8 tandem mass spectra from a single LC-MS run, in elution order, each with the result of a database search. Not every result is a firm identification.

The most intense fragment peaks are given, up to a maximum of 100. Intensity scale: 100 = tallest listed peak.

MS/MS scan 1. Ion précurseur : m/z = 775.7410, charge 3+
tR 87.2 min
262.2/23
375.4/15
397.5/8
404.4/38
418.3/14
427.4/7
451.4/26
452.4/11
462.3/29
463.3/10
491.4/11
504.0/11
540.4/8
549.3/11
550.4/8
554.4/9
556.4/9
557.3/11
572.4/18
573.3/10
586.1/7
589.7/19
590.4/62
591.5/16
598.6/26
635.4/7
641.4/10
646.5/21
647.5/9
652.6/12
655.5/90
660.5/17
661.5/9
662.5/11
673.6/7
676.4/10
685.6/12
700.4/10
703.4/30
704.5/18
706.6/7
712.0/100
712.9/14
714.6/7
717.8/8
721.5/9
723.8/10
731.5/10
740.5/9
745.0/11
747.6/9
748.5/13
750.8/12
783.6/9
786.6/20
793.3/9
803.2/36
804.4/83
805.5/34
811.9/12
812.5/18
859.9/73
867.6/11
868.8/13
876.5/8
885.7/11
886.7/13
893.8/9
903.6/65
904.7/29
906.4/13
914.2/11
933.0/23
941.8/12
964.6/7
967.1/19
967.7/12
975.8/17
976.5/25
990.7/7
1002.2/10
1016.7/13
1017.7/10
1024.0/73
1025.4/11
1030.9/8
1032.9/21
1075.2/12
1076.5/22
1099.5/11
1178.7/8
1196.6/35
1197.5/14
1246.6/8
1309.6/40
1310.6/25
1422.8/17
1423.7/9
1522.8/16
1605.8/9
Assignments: y10 (906.4) | y12+++ (397.5) | y16++ (868.8) | y17++ (933.0) | b2 (590.4) | b3 (703.4) | b17++ (1076.5) | b2-H2O (572.4) | y14+++ or y6 (504.0) | y15++ or b10++ (811.9) | b2 M+1 (591.5)
Top candidate: [+304.2054]-RELLRM[+31.9898]FHDSLSGGTGGR, 55%

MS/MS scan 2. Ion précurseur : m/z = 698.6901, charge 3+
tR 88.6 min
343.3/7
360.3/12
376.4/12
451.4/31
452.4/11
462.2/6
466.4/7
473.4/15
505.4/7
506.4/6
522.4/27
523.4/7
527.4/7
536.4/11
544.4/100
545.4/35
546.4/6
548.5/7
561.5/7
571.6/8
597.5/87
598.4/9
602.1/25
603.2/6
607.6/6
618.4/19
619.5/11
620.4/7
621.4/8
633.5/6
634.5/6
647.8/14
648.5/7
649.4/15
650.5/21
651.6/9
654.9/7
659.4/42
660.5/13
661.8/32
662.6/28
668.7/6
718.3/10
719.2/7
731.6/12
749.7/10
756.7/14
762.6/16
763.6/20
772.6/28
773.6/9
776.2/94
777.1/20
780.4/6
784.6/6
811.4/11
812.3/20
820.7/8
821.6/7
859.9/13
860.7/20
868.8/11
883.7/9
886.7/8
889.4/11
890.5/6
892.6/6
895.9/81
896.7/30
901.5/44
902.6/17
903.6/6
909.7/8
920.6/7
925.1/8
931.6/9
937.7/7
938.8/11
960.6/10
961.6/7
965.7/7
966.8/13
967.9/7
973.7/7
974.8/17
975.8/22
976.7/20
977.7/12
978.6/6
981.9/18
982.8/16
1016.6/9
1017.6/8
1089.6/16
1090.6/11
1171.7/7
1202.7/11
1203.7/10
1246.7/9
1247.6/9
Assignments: y4 (360.3) | y5 (473.4) | y6 (544.4) | y7 (659.4) | y8 (772.6) | y9 (901.5) | y9++ (451.4) | y15++ (859.9) | b1 (376.4) | b2 (536.4) | b3 (649.4) | b4 (762.6) | b5 (909.7) | b7++ (597.5) | b8++ (661.8) | b10++ (776.2) | b11++ (811.4) | b14++ (925.1) | b15++ (960.6) | y4-NH3 (343.3) | y6-NH3 (527.4) | a3 (621.4) | y6 M+1 (545.4) | y7 M+1 (660.5) | y8 M+1 (773.6) | y9 M+1 (902.6)
Top candidate: [+304.2054]-AC[+57.0215]LIFFDEIDAIGGAR with a sodium ion in place of a proton (+21.982 Da) (unlocalised), 90%

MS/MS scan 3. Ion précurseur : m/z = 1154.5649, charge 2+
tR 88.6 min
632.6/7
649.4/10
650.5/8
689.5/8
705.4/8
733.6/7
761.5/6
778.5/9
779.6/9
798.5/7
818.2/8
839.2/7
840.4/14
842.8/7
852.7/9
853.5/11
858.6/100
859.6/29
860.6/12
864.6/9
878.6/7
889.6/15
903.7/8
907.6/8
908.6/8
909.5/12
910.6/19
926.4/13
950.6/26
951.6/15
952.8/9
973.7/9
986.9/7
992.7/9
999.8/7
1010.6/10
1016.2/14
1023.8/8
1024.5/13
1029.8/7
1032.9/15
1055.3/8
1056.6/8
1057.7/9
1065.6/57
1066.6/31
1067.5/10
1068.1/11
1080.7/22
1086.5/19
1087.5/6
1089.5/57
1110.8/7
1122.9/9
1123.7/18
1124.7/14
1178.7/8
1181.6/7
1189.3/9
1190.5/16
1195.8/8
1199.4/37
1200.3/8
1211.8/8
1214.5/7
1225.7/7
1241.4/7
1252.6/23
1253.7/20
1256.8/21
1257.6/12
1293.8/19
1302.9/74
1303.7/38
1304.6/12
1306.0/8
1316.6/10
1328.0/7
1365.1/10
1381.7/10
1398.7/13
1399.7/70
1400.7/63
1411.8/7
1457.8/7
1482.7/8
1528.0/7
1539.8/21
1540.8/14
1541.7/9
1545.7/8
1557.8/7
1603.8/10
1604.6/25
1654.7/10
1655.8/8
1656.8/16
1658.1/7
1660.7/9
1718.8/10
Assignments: y5 (705.4) | y6 (852.7) | y7 (909.5) | y8 (1056.6) | y10 (1316.6) | b3 (649.4) | b5 (864.6) | b6 (992.7) | b8 (1252.6) | b9 (1399.7) | b11 (1603.8) | b9-H2O (1381.7) | b8 M+1 (1253.7) | b9 M+1 (1400.7)
Top candidate: [+304.2054]-SQETNQM[+15.9949]LFGFNW[+31.9898]QLL, 35%

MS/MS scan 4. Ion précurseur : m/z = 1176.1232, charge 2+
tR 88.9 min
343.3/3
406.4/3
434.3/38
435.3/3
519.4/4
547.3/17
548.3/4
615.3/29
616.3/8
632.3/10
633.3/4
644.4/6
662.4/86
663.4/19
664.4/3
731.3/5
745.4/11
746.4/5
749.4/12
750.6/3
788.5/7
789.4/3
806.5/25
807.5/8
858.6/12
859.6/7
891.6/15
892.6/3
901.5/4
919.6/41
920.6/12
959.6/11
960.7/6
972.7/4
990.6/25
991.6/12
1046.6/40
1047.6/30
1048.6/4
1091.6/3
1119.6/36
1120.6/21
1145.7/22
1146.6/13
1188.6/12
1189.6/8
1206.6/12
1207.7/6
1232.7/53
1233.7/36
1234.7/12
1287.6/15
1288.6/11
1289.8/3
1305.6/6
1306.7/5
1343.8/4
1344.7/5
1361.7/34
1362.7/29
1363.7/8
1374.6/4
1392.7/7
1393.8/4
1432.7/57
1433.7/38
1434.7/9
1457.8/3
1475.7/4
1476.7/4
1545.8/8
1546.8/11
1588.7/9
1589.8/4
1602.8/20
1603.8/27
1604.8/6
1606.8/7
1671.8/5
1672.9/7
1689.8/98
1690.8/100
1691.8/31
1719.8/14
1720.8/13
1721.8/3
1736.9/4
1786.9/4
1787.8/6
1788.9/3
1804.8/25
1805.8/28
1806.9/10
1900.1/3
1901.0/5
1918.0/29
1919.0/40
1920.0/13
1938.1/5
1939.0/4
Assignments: y3 (343.3) | y5 (632.3) | y6 (745.4) | y7 (858.6) | y8 (959.6) | y9 (1046.6) | y10 (1145.7) | y11 (1232.7) | y12 (1361.7) | y13 (1432.7) | y14 (1545.8) | y15 (1602.8) | y16 (1689.8) | y17 (1804.8) | y18 (1918.0) | b1 (434.3) | b2 (547.3) | b3 (662.4) | b4 (749.4) | b5 (806.5) | b6 (919.6) | b7 (990.6) | b8 (1119.6) | b9 (1206.6) | b10 (1305.6) | b11 (1392.7) | b13 (1606.8) | b14 (1719.8) | b15 (1938.1) | y5-NH3 (615.3) | y12-H2O (1343.8) | y12-NH3 (1344.7) | y16-H2O (1671.8) | y16-NH3 (1672.9) | y17-H2O (1786.9) | y17-NH3 (1787.8) | y18-H2O (1900.1) | y18-NH3 (1901.0) | b3-H2O (644.4) | b4-H2O (731.3) | b5-H2O (788.5) | b6-H2O (901.5) | b9-H2O (1188.6) | b10-H2O (1287.6) | b11-H2O (1374.6) | b12-H2O (1475.7) | a1 (406.4) | a2 (519.4) | a6 (891.6) | a8 (1091.6) | b1 M+1 (435.3) | b2 M+1 (548.3) | y5-NH3 M+1 (616.3) | y5 M+1 (633.3) | b3 M+1 (663.4) | y6 M+1 (746.4) | b4 M+1 (750.6) | b5 M+1 (807.5) | y7 M+1 (859.6) | b6 M+1 (920.6) | y8 M+1 (960.7) | b7 M+1 (991.6) | y9 M+1 (1047.6) | b8 M+1 (1120.6) | y10 M+1 (1146.6) | b9-H2O M+1 (1189.6) | b9 M+1 (1207.7) | y11 M+1 (1233.7) | b10-H2O M+1 (1288.6) | b10 M+1 (1306.7) | y12 M+1 (1362.7) | b11 M+1 (1393.8) | y13 M+1 (1433.7) | y16 M+1 (1690.8) | b14 M+1 (1720.8) | y17-NH3 M+1 (1788.9) | y17 M+1 (1805.8) | y18 M+1 (1919.0) | b15 M+1 (1939.0)
Top candidate: [+304.2054]-ELDSGLAESVSTLIW[+31.9898]AAPR, 90%

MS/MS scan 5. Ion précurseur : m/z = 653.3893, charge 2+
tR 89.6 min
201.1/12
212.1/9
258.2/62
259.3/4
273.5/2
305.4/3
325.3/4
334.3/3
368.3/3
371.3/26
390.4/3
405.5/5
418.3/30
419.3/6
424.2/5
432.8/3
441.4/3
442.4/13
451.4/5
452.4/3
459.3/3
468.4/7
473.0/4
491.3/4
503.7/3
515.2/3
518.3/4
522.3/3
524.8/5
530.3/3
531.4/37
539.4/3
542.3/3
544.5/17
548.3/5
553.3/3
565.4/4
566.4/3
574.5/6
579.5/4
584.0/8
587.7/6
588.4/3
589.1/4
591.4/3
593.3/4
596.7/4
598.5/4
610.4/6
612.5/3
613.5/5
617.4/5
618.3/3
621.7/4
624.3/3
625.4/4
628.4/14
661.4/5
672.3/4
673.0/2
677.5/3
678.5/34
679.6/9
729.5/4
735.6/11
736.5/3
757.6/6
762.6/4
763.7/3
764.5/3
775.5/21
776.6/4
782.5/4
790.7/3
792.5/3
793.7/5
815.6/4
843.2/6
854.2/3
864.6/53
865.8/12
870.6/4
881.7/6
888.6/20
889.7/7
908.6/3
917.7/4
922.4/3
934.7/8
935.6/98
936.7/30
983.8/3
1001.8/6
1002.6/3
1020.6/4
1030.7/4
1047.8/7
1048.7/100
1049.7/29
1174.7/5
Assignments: y2 (201.1) | y3 (258.2) | y4 (371.3) | y5 (442.4) | y7 (628.4) | y8 (775.5) | y9 (888.6) | b1 (418.3) | b2 (531.4) | b3 (678.5) | b4 (735.6) | b5 (864.6) | b6 (935.6) | b7 (1048.7) | b9 (1174.7) | y6-H2O (553.3) | y7-H2O (610.4) | y9-H2O (870.6) | b6-H2O (917.7) | b7-H2O (1030.7) | a1 (390.4) | b1 M+1 (419.3) | b3 M+1 (679.6) | b4 M+1 (736.5) | y8 M+1 (776.6) | b5 M+1 (865.8) | y9 M+1 (889.7) | b6 M+1 (936.7) | b7 M+1 (1049.7)
Top candidate: [+304.2054]-ILFGEALGS[-18.0106]L, 85%

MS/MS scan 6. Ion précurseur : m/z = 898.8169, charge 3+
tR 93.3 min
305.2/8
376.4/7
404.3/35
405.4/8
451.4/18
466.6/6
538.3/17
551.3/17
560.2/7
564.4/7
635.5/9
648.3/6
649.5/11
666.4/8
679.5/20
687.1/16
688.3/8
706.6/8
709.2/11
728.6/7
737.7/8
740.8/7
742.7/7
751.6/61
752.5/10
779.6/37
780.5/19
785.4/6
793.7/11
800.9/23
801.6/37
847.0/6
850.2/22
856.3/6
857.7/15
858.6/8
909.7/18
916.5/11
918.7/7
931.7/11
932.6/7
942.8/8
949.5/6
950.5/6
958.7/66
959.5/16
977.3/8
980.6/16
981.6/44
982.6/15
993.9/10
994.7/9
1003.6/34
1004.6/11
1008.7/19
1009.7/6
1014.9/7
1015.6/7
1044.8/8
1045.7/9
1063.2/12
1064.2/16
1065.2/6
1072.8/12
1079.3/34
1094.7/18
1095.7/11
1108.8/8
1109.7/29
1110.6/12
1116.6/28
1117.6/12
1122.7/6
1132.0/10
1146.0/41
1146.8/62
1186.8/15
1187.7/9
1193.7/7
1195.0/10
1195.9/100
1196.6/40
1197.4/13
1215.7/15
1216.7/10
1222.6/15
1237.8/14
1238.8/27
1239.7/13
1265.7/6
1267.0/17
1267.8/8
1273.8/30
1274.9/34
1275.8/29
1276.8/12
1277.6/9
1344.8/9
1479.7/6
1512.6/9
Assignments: -
Top candidate: no peptide assigned

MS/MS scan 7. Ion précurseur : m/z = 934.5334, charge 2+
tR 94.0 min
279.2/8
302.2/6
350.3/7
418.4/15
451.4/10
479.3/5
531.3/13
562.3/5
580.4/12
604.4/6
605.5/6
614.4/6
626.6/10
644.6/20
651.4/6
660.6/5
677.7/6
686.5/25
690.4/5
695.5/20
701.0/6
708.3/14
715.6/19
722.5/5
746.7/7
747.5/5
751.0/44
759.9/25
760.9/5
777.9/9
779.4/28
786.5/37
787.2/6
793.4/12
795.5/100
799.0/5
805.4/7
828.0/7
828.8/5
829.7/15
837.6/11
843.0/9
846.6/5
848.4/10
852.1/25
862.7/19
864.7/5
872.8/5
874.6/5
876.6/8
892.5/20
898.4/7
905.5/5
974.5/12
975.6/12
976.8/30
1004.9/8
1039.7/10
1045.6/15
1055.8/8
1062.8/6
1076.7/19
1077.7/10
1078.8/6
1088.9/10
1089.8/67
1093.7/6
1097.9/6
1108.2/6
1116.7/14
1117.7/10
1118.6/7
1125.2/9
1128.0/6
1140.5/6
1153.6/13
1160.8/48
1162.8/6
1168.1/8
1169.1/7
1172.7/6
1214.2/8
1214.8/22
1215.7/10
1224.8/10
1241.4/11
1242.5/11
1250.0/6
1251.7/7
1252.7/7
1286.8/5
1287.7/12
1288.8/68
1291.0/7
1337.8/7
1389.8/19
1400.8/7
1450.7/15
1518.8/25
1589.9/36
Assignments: y2 (279.2) | y3 (350.3) | y4 (479.3) | y5 (580.4) | y6 (708.3) | y7 (779.4) | y8 (892.5) | y9 (1039.7) | y10 (1153.6) | y11 (1224.8) | y12 (1337.8) | y13 (1450.7) | b1 (418.4) | b2 (531.3) | b3 (644.6) | b4 (715.6) | b5 (829.7) | b6 (976.8) | b7 (1089.8) | b8 (1160.8) | b9 (1288.8) | b10 (1389.8) | b11 (1518.8) | b12 (1589.9) | y5-H2O (562.3) | y6-H2O (690.4) | b3-H2O (626.6)
Top candidate: [+304.2054]-ILLANFLAQTEALM[+15.9949], 90%

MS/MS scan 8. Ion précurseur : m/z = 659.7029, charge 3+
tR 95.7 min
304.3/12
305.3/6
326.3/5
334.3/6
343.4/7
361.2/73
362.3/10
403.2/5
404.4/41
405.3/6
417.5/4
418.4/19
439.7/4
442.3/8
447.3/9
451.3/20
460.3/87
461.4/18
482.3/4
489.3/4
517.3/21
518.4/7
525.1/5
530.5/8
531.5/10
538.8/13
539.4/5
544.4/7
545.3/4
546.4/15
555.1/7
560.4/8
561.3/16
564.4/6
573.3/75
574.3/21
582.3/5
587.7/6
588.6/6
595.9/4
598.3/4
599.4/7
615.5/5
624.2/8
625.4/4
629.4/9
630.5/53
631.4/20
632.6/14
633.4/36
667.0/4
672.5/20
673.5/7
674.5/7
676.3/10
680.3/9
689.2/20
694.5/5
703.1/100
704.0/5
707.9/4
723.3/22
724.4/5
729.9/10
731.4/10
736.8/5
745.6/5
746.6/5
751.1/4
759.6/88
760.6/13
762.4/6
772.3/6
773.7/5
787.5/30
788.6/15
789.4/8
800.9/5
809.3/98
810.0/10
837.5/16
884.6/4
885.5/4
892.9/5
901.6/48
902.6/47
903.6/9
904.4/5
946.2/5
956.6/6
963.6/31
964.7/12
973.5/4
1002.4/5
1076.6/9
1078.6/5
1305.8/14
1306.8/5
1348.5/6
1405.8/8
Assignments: y2 (304.3) | y3 (361.2) | y4 (460.3) | y5 (573.3) | y6 (672.5) | y8 (901.6) | y8++ (451.3) | y12++ (731.4) | b1 (404.4) | b2 (517.3) | b3 (630.5) | b4 (745.6) | b5 (963.6) | b6 (1076.6) | b7++ (595.9) | b8 (1305.8) | b9++ (703.1) | b10++ (759.6) | b11++ (809.3) | b12++ (837.5) | y7 or y13++ (787.5) | y3 M+1 (362.3) | b1 M+1 (405.3) | y4 M+1 (461.4) | b2 M+1 (518.4) | y5 M+1 (574.3) | b3 M+1 (631.4) | y6 M+1 (673.5) | b5 M+1 (964.7) | b8 M+1 (1306.8)
Top candidate: [+304.2054]-VLIDW[+31.9898]INDVLVGER, 90%

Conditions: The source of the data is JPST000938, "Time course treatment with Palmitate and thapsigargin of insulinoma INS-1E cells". Organism of origin: Rattus rattus. Sample conditions: material: INS-1E insulinoma cells; strain: INS-1E. Enzyme used for proteolysis: trypsin. Instrument used: LTQ Orbitrap Velos. Fragmentation used: CID. Fragment masses are of low resolution, good to about 0.5 m/z.